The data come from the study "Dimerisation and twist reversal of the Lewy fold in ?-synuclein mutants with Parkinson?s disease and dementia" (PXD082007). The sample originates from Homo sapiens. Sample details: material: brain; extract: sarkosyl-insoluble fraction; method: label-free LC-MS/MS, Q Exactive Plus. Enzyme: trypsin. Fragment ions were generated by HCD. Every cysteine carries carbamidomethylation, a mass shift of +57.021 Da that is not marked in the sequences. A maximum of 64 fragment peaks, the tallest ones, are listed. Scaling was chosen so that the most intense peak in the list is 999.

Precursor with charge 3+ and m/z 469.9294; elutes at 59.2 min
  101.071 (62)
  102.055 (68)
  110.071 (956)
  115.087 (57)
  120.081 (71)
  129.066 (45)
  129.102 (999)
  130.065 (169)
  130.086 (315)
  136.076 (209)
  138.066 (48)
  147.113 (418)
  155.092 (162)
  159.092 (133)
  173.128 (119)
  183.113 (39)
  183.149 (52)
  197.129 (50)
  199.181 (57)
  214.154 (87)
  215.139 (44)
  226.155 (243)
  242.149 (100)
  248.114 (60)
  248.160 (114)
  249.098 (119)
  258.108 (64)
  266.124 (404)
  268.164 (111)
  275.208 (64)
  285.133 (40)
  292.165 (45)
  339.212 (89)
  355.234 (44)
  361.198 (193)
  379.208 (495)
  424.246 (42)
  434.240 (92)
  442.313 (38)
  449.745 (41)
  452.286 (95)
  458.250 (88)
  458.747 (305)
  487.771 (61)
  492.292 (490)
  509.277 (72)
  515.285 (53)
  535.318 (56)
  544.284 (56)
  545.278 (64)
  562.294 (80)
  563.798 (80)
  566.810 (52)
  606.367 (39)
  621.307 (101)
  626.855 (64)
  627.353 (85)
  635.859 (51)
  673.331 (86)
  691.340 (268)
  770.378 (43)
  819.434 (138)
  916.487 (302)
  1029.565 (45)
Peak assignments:
y1+: 147.113
y2+: 248.160
y3+: 434.240
y4+: 562.294
y5+: 691.340
y6+: 819.434
y7+: 916.487
y7++: 458.747
y8+: 1029.565
y8++: 515.285
y10++: 635.859
b2+: 266.124
b3+: 379.208
b4+: 492.292
b8++: 487.771
y1-H2O+: 129.102
y1-NH3+: 130.086
y4-H2O+: 544.284
y5-H2O+: 673.331
y7-H2O++: 449.745
y10-H2O++: 626.855
b2-H2O+: 248.114
b2-NH3+: 249.098
b3-H2O+: 361.198
int(QI-CO): 214.154
int(PK): 226.155
int(QI): 242.149
int(EQ): 258.108
int(QIL): 355.234
int(QILP): 452.286
int(PKEQWT): 770.378
imm(Q): 101.071
imm(E): 102.055
imm(H): 110.071
imm(W): 159.092
y10-H2O++ 13C: 627.353
Rank 1: HQILPKEQWTK [confident]
Monoisotopic mass: 1406.7670 Da; Error: -0.5 ppm; Cleavages seen: 10 of 10; Protein match: Cytochrome b-c1 complex subunit 7 (UQCRB, P14927); Location: 73-83; Precursor neutral mass: 1406.766 Da; Order not shown by the fragments: none